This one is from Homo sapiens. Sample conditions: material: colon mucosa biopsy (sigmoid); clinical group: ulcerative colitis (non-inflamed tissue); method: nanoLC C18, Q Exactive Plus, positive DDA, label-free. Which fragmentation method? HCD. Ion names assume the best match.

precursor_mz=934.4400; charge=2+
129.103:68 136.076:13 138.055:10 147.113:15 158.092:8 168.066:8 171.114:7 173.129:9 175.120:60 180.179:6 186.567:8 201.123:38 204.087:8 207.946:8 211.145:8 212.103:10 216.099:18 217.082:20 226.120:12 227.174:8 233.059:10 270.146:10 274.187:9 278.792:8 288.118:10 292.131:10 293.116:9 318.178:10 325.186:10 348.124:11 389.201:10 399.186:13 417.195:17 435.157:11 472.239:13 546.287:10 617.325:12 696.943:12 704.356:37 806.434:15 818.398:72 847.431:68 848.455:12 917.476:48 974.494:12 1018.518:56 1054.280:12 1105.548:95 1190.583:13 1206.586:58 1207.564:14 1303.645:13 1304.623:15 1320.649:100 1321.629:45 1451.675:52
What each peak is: y4+ 546.287; y5+ 617.325; y6+ 704.356; y7+ 818.398; y8+ 917.476; y9+ 1018.518; y10+ 1105.548; y11+ 1206.586; y12+ 1320.649; y13+ 1451.675; b2+ 201.123; b4+ 417.195; b3-H2O+ 270.146; b4-H2O+ 399.186; a2+ 173.129; a4+ 389.201; internal NT 216.099; internal SE 217.082; internal SEM 348.124; internal SSEM 435.157
Suggested sequence: LSSEMNTSTVNSAREEL (near certain)
Modified residues: none
Chemical formula: C74H126N22O32S
Precursor mass error: +1.4 ppm
Cleavages seen: 11 of 16
Protein match: Lamin-B1 (LMNB1, P20700)
Protein positions: 277-293
Organism: Homo sapiens